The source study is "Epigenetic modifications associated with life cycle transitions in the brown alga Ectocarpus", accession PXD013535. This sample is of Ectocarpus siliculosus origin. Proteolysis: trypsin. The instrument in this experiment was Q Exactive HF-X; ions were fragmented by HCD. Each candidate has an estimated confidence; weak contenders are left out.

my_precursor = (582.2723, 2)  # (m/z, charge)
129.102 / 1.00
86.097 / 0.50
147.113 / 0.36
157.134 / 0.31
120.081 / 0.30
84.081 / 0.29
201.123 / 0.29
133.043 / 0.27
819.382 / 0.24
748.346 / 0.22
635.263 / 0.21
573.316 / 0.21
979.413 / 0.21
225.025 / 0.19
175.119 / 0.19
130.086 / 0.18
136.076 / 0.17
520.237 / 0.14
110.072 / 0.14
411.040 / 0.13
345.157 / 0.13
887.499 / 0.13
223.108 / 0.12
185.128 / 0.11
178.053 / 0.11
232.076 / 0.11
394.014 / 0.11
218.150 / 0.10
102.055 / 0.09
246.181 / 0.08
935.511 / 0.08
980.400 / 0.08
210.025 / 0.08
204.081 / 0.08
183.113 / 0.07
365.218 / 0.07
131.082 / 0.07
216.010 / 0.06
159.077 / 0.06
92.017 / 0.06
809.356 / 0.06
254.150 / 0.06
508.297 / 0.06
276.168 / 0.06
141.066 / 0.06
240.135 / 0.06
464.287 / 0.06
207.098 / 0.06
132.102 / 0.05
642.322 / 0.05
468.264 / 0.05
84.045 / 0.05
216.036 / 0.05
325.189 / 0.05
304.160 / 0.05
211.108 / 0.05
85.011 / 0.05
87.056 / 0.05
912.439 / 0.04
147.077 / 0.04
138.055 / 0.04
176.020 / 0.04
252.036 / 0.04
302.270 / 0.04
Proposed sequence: ALC(+57.02)ALDSEER (0.99)
Modified residues: carbamidomethylation on C3; Molecular formula: C46H78N14O19S; Precursor error: +1.0 ppm; Matched intensity: 32%; Cleavages seen: 7 of 9; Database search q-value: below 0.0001; Taxon: Ectocarpus siliculosus; Measured neutral mass: 1162.530 Da
Peak annotations: 84.045 (immonium E-H2O); 86.097 (immonium L/I); 102.055 (immonium E); 133.043 (immonium C(cam)); 157.134 (a2); 175.119 (y1); 185.128 (b2); 304.160 (y2); 345.157 (b3); 520.237 (y4); 635.263 (y5); 748.346 (y6); 819.382 (y7); 979.413 (y8)